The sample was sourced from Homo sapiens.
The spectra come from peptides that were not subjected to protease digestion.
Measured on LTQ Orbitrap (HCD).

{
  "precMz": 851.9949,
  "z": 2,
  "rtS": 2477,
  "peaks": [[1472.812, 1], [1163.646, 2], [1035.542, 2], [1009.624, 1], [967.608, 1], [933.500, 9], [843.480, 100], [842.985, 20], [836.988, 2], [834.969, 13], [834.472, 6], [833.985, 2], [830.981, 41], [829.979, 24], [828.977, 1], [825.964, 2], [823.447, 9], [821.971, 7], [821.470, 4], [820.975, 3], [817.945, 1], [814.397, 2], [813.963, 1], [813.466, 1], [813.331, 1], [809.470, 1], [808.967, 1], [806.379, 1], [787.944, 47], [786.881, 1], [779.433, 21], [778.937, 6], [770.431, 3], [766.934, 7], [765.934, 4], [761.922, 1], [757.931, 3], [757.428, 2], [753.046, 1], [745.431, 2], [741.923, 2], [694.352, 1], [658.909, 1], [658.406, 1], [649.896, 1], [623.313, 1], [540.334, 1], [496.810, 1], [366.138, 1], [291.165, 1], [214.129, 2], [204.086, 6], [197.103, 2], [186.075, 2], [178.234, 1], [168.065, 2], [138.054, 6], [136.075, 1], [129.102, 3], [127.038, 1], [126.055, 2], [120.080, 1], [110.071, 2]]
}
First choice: GRIGRLVTRAAFNSGK
How sure: 0.90
Modifications: none
Monoisotopic mass: 1701.9751 Da
Explained intensity: 38%
Source protein: Glyceraldehyde-3-phosphate dehydrogenase (GAPDH, P04406)
Species: Homo sapiens
Observed mass: 1701.975 Da
Residues the ladder does not order: G1-R2, I3-R5, L6-R9, A11-F12, S14-G15
Identified fragments:
precursor-NH3 2+ 843.480
precursor-H2O 2+ 842.985
b15 2+ 778.937
b15-NH3 2+ 770.431
y1-H2O 129.102
b2 214.129
b14-NH3 2+ 741.923
b2-NH3 197.103
y11 1163.646
y14 2+ 745.431
y3 291.165
y7 694.352
b12 2+ 649.896
y6 623.313
Imm-F 120.080
b9-NH3 2+ 496.810
b9 1009.624
y14-NH3 1472.812
b5 540.334